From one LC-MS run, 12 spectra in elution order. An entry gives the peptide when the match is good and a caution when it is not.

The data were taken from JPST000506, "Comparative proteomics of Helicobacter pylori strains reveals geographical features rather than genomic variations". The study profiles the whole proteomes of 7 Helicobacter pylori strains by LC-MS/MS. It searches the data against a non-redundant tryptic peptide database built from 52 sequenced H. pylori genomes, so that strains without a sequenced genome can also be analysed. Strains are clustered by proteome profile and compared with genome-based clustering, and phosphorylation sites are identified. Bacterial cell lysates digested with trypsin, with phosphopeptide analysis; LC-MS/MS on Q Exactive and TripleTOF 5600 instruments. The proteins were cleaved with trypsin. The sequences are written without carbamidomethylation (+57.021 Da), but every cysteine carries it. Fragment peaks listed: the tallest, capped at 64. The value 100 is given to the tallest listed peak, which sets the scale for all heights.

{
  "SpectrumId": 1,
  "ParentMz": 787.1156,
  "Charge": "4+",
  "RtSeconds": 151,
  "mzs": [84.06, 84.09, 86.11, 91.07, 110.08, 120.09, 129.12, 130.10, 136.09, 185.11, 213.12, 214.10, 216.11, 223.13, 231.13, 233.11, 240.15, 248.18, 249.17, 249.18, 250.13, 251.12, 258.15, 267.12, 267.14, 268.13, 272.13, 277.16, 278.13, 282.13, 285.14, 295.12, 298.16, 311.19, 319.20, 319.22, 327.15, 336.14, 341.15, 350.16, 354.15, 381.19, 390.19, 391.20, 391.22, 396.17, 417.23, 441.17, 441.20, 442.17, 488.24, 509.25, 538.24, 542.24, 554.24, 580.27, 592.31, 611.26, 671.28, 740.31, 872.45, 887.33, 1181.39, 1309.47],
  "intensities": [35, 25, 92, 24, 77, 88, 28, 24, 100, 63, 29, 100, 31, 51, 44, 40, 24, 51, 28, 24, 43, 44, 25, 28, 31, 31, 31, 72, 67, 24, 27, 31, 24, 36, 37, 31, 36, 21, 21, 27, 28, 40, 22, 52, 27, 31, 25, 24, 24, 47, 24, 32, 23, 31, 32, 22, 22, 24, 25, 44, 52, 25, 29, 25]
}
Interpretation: FM[+15.9949]EQFHESEQTTTNISYAIYNYLATK (0.60)
Neutral mass: 3144.433 Da
Explained peaks: {"y_7": 872.45, "y_2-17": 231.13, "y_3": 319.20, "a_3": 396.17, "a_2": 267.12, "b_10": 1309.47}

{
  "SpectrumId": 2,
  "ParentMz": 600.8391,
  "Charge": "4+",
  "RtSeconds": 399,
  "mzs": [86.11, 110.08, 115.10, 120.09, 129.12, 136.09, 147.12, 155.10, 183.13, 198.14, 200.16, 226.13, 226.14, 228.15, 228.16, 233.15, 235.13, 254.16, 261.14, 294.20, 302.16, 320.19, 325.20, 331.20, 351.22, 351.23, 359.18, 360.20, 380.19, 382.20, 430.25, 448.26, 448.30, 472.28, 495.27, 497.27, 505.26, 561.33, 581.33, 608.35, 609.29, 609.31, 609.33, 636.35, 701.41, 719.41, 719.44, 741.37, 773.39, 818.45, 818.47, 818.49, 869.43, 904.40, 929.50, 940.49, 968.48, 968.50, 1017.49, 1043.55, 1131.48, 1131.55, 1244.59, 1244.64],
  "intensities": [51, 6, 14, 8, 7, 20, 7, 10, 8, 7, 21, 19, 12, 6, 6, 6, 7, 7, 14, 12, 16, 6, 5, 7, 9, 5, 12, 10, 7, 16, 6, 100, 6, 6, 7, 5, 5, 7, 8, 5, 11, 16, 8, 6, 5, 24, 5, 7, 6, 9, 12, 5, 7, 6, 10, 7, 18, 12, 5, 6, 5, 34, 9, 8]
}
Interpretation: NFLFLNFLFLGGGFFKPFFK (0.60)
Neutral mass: 2399.327 Da
Explained peaks: {"y_4-17(2+)": 261.14, "y_11": 1244.64, "y_7-17(2+)": 472.28, "y_5-17(2+)": 325.20, "b_4-17": 505.26}

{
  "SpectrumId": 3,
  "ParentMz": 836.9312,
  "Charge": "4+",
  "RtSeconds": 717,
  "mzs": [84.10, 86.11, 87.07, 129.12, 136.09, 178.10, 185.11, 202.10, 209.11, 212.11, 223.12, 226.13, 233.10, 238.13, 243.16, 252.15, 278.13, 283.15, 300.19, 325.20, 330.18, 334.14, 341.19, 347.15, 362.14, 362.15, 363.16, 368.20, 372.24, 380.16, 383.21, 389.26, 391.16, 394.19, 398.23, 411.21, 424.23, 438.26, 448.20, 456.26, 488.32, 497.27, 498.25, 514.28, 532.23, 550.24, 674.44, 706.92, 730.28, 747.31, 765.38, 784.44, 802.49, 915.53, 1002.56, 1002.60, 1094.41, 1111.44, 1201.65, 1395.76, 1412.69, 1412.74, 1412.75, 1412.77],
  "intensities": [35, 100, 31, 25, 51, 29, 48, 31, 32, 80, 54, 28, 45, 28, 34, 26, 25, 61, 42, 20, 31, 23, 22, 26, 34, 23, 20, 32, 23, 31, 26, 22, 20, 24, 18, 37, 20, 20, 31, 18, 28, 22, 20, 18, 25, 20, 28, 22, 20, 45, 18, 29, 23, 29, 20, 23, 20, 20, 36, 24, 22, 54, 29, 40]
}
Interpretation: YSELGNTYNSITTALSNISNAQSLQNVVSKK (0.60)
Neutral mass: 3343.696 Da
Explained peaks: {"b_7-18": 747.31, "y_11": 1201.65, "b_3-18": 362.14, "b_3": 380.16, "y_17(2+)": 915.53, "y_7-18": 784.44, "y_6": 674.44, "b_5-18": 532.23, "y_9": 1002.60, "y_7": 802.49, "b_5": 550.24, "b_10-18": 1111.44, "b_7": 765.38}

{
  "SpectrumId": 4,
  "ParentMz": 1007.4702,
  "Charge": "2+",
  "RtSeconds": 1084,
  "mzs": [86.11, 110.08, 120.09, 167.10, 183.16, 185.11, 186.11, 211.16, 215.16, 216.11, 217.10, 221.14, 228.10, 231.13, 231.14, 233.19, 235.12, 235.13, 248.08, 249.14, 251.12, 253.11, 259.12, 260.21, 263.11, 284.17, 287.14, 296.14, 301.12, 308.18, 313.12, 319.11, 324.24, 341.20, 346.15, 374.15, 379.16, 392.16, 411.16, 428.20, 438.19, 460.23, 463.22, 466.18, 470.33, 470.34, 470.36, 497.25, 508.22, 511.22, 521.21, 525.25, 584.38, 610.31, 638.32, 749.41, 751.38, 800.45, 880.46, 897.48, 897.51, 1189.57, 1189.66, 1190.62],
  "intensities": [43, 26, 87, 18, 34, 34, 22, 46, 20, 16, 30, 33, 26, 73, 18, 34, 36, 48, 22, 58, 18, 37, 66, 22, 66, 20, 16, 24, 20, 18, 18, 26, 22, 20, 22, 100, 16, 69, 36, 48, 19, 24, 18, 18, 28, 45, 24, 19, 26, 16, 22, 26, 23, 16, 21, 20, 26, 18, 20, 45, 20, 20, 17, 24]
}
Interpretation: EFDFLSCAFPSENPLLK (0.90)
Share of listed intensity explained: 18%; Neutral mass: 2012.926 Da
Explained peaks: {"b_3-18": 374.15, "b_3": 392.16, "y_4": 470.34, "y_5": 584.38, "b_4-18": 521.21, "y_2": 260.21, "y_11(2+)": 638.32, "y_8-17": 880.46, "y_8": 897.51, "y_7": 800.45}

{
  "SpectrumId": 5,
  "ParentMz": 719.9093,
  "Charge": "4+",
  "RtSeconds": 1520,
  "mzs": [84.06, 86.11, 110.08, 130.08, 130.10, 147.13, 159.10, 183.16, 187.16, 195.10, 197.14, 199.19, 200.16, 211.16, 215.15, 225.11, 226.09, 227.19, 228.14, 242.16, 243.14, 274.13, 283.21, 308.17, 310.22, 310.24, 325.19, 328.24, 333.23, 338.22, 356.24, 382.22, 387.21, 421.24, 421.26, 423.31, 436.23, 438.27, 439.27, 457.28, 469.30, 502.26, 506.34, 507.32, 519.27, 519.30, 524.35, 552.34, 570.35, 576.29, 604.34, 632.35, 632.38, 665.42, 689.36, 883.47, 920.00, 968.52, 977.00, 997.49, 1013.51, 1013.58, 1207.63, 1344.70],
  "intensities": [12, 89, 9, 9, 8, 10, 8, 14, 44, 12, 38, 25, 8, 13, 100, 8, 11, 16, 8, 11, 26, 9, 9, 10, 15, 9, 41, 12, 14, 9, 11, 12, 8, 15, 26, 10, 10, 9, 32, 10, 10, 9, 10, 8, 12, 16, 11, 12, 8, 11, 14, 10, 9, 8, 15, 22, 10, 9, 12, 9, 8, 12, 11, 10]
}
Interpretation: ELLTIIIQNPLNIGHGHGPLNLWSVK (0.90)
Share of listed intensity explained: 28%; Neutral mass: 2875.608 Da
Explained peaks: {"internal NPL": 325.19, "b_4-18": 439.27, "y_7-18(2+)": 421.26, "y_4": 519.30, "y_11(2+)": 604.34, "y_9": 1013.58, "b_5-18": 552.34, "y_18(2+)": 977.00, "y_11": 1207.63, "internal PLNIGH": 632.35, "y_17(2+)": 920.00, "b_4": 457.28, "y_5-17(2+)": 308.17, "y_12": 1344.70, "y_18-17(2+)": 968.52, "internal PLNI": 438.27, "y_5": 632.38, "b_3-18": 338.22, "y_4-17": 502.26, "b_5": 570.35, "b_6-18": 665.42}

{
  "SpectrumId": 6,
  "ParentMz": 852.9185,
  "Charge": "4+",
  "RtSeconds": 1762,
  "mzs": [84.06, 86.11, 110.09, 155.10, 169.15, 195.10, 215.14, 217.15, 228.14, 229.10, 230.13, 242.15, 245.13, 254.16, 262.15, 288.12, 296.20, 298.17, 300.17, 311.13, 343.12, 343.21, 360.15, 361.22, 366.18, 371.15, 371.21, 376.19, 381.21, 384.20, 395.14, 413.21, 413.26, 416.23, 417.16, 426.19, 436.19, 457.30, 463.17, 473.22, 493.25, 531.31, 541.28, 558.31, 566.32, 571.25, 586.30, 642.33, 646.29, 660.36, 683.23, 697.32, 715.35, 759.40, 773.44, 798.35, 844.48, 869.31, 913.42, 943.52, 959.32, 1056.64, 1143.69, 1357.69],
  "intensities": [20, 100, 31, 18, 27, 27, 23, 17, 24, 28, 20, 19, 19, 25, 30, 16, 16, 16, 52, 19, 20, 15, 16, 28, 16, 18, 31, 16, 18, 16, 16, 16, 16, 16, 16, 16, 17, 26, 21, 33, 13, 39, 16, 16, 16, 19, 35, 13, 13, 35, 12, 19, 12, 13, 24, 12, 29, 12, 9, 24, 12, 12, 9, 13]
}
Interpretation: LMNNLQSQCTSNINSITQM[+15.9949]ASIVALEGLVDK (0.90)
Share of listed intensity explained: 28%; Neutral mass: 3407.645 Da
Explained peaks: {"y_5": 531.31, "b_5": 586.30, "y_6": 660.36, "b_4": 473.22, "y_2": 262.15, "y_8": 844.48, "y_3": 361.22, "y_7": 773.44, "y_9": 943.52, "b_2": 245.13, "b_6-17": 697.32, "a_5": 558.31, "y_3-18": 343.21, "y_6-18": 642.33, "y_10": 1056.64, "y_11": 1143.69}

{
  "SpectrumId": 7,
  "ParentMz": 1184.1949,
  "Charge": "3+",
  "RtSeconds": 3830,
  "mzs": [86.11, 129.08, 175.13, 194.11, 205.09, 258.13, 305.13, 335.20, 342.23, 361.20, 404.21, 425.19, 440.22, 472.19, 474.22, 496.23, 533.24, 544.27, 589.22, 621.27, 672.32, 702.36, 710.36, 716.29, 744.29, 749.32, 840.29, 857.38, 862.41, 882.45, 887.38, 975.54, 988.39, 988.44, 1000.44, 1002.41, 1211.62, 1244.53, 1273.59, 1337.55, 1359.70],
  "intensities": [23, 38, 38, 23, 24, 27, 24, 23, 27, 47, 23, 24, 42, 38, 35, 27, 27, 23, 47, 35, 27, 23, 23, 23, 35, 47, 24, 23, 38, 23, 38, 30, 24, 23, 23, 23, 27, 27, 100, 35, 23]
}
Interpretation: DNETFHLMEQLATQGAEANISM[+15.9949]QLIQMEGER (0.55) / DNETFHLM[+15.9949]EQLATQGAEANISMQLIQMEGER (0.05)
Neutral mass: 3549.563 Da
Explained peaks, taking the likeliest candidate: {"y_23-17(2+)": 1273.59, "b_5-18": 589.22, "y_6": 749.32, "y_7": 862.41, "y_5": 621.27, "b_6": 744.29, "a_6": 716.29, "b_7": 857.38, "b_8": 988.44}

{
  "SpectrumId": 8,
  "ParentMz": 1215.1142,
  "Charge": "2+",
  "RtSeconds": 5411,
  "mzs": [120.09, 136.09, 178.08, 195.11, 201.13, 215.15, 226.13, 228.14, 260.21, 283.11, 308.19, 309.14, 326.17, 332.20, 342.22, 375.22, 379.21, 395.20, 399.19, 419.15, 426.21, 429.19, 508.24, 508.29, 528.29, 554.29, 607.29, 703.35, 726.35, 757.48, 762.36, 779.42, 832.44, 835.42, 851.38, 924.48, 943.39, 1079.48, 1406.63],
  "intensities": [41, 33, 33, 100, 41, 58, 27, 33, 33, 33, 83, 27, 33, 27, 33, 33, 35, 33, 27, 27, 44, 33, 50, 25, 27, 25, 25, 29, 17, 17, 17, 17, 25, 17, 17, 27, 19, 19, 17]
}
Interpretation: GHLAEVLGFVENIFALETNDLK (0.90)
Share of listed intensity explained: 16%; Neutral mass: 2428.214 Da
Explained peaks: {"b_5": 508.24, "b_4": 379.21, "y_2": 260.21, "y_3": 375.22, "b_9": 924.48, "y_7": 832.44}

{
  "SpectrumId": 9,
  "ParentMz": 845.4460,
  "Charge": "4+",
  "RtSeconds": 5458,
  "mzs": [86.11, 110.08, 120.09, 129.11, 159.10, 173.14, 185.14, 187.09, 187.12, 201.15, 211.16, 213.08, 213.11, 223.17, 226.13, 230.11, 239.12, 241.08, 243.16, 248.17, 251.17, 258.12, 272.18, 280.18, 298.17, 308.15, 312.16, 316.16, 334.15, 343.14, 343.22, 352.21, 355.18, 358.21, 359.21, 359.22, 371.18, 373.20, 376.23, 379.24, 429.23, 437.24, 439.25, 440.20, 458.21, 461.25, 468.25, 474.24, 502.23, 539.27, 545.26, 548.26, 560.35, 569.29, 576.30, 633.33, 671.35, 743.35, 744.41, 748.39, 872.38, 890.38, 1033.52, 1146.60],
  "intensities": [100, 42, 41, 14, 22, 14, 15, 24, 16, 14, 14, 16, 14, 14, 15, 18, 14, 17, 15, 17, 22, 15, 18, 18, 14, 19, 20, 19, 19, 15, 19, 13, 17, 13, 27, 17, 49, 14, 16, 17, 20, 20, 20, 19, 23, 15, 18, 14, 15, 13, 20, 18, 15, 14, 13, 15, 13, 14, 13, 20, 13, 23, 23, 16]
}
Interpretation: CPISVGEFIIEWIHITHSIIDSSALAIQTK (0.90)
Share of listed intensity explained: 27%; Neutral mass: 3377.755 Da
Explained peaks: {"b_3": 371.18, "y_3-17": 359.21, "b_4": 458.21, "b_8": 890.38, "y_10": 1033.52, "internal WIH": 437.24, "b_4-18": 440.20, "internal GEF": 334.15, "y_2": 248.17, "y_3": 376.23, "y_11": 1146.60, "y_5": 560.35, "b_7": 743.35, "b_5-18": 539.27, "y_3-18": 358.21, "internal HIT": 352.21, "b_8-18": 872.38}

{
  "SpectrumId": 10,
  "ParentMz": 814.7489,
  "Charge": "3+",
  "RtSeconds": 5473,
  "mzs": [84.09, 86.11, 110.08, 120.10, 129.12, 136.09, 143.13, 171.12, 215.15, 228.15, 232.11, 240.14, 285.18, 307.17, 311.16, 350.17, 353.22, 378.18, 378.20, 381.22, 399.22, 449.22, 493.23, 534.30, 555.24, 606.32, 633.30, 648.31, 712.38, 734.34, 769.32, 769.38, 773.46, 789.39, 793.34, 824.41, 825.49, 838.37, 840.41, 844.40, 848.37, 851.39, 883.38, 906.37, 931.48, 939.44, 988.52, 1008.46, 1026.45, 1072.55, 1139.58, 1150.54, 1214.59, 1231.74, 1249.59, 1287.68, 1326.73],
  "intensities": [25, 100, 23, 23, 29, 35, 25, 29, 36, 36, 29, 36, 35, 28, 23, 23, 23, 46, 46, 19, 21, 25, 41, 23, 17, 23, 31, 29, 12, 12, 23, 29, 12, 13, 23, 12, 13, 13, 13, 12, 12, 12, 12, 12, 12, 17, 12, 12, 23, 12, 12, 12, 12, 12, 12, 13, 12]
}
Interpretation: GLNILMAFVTNELSGIYLDACK (0.60)
Neutral mass: 2441.225 Da
Explained peaks: {"y_3": 378.18, "y_4": 493.23, "y_6": 769.38, "b_4-17": 381.22, "y_8": 939.44, "y_9-18": 1008.46, "y_10": 1139.58}

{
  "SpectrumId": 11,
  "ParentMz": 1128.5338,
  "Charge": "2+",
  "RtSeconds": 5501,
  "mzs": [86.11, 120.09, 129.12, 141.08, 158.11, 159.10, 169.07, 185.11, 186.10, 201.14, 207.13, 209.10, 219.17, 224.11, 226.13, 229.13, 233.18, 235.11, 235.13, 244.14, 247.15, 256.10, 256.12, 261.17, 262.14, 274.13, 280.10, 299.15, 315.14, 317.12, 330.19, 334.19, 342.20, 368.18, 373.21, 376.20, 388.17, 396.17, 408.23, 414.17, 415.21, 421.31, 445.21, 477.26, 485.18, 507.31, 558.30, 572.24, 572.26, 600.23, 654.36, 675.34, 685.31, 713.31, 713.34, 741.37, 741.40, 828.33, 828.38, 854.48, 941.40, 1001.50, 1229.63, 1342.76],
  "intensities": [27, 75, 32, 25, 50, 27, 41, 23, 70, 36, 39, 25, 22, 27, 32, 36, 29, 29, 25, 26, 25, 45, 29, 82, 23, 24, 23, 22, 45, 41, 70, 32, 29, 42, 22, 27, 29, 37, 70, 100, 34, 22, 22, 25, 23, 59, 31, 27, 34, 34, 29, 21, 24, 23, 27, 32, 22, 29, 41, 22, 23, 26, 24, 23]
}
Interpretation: NAEPSGGDWLDIFLSFVFNK (0.90)
Share of listed intensity explained: 15%; Neutral mass: 2255.053 Da
Explained peaks: {"y_3": 408.23, "y_4": 507.31, "b_3": 315.14, "y_5": 654.36, "y_2-17": 244.14, "y_10": 1229.63, "y_11": 1342.76, "y_6": 741.40, "y_7": 854.48}

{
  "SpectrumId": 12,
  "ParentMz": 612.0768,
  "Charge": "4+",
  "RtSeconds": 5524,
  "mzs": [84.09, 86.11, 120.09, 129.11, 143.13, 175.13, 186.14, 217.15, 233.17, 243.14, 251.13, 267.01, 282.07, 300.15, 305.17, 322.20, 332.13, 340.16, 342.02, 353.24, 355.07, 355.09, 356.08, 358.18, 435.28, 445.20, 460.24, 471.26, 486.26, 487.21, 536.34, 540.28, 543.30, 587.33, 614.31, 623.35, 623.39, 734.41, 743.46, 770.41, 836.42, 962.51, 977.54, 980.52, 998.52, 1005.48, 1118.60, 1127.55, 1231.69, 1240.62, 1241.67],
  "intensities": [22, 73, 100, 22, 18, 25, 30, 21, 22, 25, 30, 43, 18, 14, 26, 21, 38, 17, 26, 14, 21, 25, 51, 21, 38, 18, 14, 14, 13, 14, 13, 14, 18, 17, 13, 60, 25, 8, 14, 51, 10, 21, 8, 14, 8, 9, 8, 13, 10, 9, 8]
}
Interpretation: SDELLFMLAGKLEDIFSTLFR (0.90)
Share of listed intensity explained: 27%; Neutral mass: 2444.278 Da
Explained peaks: {"y_5": 623.35, "y_6": 770.41, "y_3": 435.28, "y_2-17": 305.17, "R immonium": 129.11, "y_2": 322.20, "b_4": 445.20, "b_5-18": 540.28, "y_8-18": 980.52, "internal KLED": 486.26, "y_9": 1127.55, "y_4": 536.34, "y_10": 1240.62, "y_8": 998.52}